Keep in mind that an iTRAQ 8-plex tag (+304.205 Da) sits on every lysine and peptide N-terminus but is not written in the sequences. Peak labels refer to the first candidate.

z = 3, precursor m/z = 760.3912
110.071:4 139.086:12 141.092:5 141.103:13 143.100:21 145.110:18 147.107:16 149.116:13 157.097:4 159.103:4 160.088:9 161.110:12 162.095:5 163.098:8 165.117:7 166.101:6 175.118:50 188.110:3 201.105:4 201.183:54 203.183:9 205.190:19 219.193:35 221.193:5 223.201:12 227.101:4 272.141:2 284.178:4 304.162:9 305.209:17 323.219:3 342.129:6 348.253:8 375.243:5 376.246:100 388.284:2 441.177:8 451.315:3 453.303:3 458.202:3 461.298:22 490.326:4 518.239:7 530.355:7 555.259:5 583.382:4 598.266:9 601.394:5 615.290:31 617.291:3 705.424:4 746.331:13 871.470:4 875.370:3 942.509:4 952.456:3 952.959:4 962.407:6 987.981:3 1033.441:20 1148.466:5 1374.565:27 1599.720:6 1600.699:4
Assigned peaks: 175.118 [y1], 342.129 [int(PED)], 348.253 [a1], 376.246 [b1], 441.177 [int(PPMD)], 453.303 [b3 2+], 518.239 [y4], 598.266 [y5-NH3], 615.290 [y5], 746.331 [y6], 875.370 [y7], 952.456 [y14 2+], 952.959 [y14 2+ iso1], 962.407 [y8], 1033.441 [y9], 1148.466 [y10], 1374.565 [y12]
Suggested sequence: APKPEDASEMPPMDR
Certainty: near certain
Modifications: only the fixed ones; Backbone bonds with an ion: 10 of 14; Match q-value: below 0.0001; From protein: FUS RNA binding protein (A0A3Q1G884); Observed mass: 2278.152 Da

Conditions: The biological source of the sample is Acanthochromis polyacanthus. The study examines how elevated CO2 (short-term, long-term developmental and inter-generational exposure) affects the brain proteome of 5-week-old juvenile spiny damselfish whose parents were either behaviourally sensitive or tolerant to elevated CO2. Pools of three brains per treatment and parental phenotype were labelled with iTRAQ 8-plex, giving two experiments (two family lines) each mixing four CO2 treatments for two parental phenotypes. Sample conditions: material: whole brain; time: juvenile, 5 weeks old; extract: protein, tryptic peptides, SCX fractionated; mixed channels: control and elevated CO2 (short-term, long-term, inter-generational) for sensitive and tolerant parental phenotypes. Enzymatic digestion was performed using trypsin. Acquisition was done on Q Exactive HF.